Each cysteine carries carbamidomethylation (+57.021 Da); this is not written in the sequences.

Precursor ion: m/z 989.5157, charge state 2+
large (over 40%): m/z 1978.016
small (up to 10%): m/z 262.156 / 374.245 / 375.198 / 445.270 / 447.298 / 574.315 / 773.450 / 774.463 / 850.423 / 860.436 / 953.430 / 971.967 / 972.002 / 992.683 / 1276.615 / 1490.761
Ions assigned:
1978.016 → precursor
574.315 → y5
773.450 → y7
374.245 → y3
445.270 → y4
375.198 → b3
850.423 → b16-18^2
1276.615 → b12
1490.761 → y14
Best hit: IFNLTGSDEEVAKEAINK (confidence 0.90)
Elemental formula: C86H140N22O31
Error: +5.7 ppm
Intensity explained: 80%
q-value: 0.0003
Protein match: NADP-dependent alcohol dehydrogenase (SAMN05444388_10952, A0A1M5RZC6)
Protein's organism: Flavobacterium johnsoniae
Neutral mass: 1977.017 Da
Order taken from the database: I1-N3, T5-V11, I16-K18

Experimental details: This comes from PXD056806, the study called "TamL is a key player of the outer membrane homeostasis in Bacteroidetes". Species: Flavobacterium johnsoniae. Sample details: medium: CYE medium. Digestion enzyme: trypsin. Mass spectrometer used: timsTOF Pro.